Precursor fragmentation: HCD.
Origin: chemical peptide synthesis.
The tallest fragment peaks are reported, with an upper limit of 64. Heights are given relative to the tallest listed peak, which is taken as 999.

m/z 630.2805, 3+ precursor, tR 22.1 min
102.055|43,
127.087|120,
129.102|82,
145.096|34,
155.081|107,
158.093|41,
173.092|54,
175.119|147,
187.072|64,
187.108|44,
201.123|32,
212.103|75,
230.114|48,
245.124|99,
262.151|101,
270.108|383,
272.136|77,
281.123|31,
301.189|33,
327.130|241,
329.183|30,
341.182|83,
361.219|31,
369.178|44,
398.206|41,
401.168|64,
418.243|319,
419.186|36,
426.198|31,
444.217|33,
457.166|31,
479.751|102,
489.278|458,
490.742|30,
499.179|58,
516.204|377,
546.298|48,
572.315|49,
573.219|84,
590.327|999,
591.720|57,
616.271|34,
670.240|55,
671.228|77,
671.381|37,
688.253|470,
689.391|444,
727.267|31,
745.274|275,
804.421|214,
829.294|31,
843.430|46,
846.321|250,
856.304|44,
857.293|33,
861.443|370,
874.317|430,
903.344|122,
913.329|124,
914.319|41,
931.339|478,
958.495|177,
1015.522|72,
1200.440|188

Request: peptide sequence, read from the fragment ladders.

Neutral mass 1887.820 Da (precursor m/z 630.2805, 3+).

Starting from water plus a proton (19.018), the y series reads from the C-terminus:
y1 175.119: +156.101 = R
y2 262.151: +87.032 = S
y3 361.219: +99.068 = V
y4 418.243: +57.024 = G
y5 489.278: +71.035 = A
y6 590.327: +101.049 = T
y7 689.391: +99.064 = V
y8 804.421: +115.030 = D
y9 861.443: +57.022 = G
y10 958.495: +97.052 = P
y11 1015.522: +57.027 = G
Delta mass, final y ion to intact peptide (MH+): 873.30 = a gap that this step does not resolve

b ladder (N-terminus first), start = proton (1.007):
b2 272.136: +271.129 = maybe D + R; order not shown
b4 516.204: +244.068 = maybe D + E; order not shown
b6 688.253: +172.049 = maybe D + G; order not shown
b7 745.274: +57.021 = G
b8 874.317: +129.043 = E
b9 931.339: +57.022 = G
b? 1200.440: +269.101 = a gap that this step does not resolve

Combined: <271.129><244.068><172.049>GEGPGDVTAGVSR. These steps give only the mass of each gap.

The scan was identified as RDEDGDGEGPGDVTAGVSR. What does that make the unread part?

271.129: RD, 271.128 by calculation
244.068: ED, 244.070 by calculation
172.049: GD, 172.048 by calculation
Calculated mass 1887.819 Da; observed 1887.820 Da.

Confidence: confident
Marked peaks:
102.055: immonium E
127.087: int(GP-CO)
145.096: int(TA-CO)
155.081: int(GP)
158.093: y1-NH3
173.092: int(TA)
175.119: y1
187.072: int(GE)
187.108: int(VS)
201.123: int(VT)
212.103: int(GPG)
230.114: int(TAG)
245.124: y2-NH3
262.151: y2
270.108: int(PGD)
272.136: b2
327.130: int(GPGD)
329.183: int(VTAG)
361.219: y3
369.178: int(PGDV)
418.243: y4
457.166: b9-H2O^2+
479.751: y10^2+
489.278: y5
499.179: b4-NH3
516.204: b4
572.315: y6-H2O
590.327: y6
591.720: b12-H2O^2+
670.240: b6-H2O
671.228: b6-NH3
671.381: y7-H2O
688.253: b6
689.391: y7
727.267: b7-H2O
745.274: b7
804.421: y8
843.430: y9-H2O
846.321: a8
856.304: b8-H2O
857.293: b8-NH3
861.443: y9
874.317: b8
903.344: a9
913.329: b9-H2O
914.319: b9-NH3
931.339: b9
958.495: y10
1015.522: y11
1200.440: b12